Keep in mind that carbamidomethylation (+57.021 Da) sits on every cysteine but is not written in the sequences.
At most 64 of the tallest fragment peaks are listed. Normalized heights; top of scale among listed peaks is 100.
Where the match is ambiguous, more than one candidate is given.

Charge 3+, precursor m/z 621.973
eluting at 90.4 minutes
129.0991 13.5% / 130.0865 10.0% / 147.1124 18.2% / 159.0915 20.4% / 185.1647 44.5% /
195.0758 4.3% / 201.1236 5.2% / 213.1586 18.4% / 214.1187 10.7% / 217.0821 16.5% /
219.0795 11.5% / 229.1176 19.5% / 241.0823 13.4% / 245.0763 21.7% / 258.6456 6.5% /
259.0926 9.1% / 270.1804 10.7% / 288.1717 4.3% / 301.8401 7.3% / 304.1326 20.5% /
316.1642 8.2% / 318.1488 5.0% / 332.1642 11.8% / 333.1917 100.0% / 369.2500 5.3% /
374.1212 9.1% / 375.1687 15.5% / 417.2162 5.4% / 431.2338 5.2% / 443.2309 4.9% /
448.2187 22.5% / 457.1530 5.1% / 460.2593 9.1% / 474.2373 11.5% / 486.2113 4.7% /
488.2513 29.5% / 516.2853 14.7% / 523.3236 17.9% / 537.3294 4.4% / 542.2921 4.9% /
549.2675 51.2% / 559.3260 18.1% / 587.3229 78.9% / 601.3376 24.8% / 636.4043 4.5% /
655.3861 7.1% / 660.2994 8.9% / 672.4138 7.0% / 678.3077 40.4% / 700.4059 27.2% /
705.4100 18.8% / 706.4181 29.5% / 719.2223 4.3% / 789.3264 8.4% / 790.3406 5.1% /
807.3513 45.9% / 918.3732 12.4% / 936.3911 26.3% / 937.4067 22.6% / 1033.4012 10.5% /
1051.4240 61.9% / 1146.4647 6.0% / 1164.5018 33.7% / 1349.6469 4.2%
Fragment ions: {"147.1124": "y1 +K", "333.1917": "y2 +W", "448.2187": "y3 +D", "549.2675": "y4 +T", "678.3077": "y5 +E", "807.3513": "y6 +E", "936.3911": "y7 +E", "1051.4240": "y8 +D", "1164.5018": "y9 +L", "213.1586": "b2 +VL", "270.1804": "b3 +G", "369.2500": "b4 +V", "516.2853": "b5 +M[Oxidation]", "587.3229": "b6 +A", "700.4059": "b7 +L", "130.0865": "y1-NH3", "316.1642": "y2-NH3", "660.2994": "y5-H2O", "918.3732": "y7-H2O", "1033.4012": "y8-H2O", "523.3236": "b6-CH4SO", "636.4043": "b7-CH4SO", "185.1647": "a2", "559.3260": "a6", "672.4138": "a7", "201.1236": "internal LD-CO", "217.0821": "internal TD", "219.0795": "internal M[Oxidation]A", "229.1176": "internal LD", "241.0823": "internal EE-H2O", "245.0763": "internal DE", "259.0926": "internal EE", "304.1326": "internal GVM[Oxidation]", "318.1488": "internal VM[Oxidation]A", "332.1642": "internal M[Oxidation]AL", "374.1212": "internal DEE", "375.1687": "internal GVM[Oxidation]A", "417.2162": "internal LGVM[Oxidation]", "431.2338": "internal VM[Oxidation]AL", "159.0915": "imm W"}
Assignment: VLGVM[Oxidation]ALLDEEETDWK
Match confidence: almost certain, 99%
Modifications: oxidation on M5 | Explained intensity: 78% | Bonds covered: 14 of 15 | From protein: Inorganic pyrophosphatase (SMACR_00229, A0A8S9A903) | Location: 231-246 | Species: Sordaria macrospora | Observed mass: 1862.897 Da

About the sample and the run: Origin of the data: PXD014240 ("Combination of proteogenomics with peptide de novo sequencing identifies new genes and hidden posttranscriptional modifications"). The biological material was derived from Sordaria macrospora. Conditions of this sample: strain: R19027 (wild type); genotype: wild type; genome: PRJNA391581; material: mycelium; time: 7 days; medium: BMM liquid medium; method: trypsin digestion, pH 8. Protein digestion was performed with trypsin.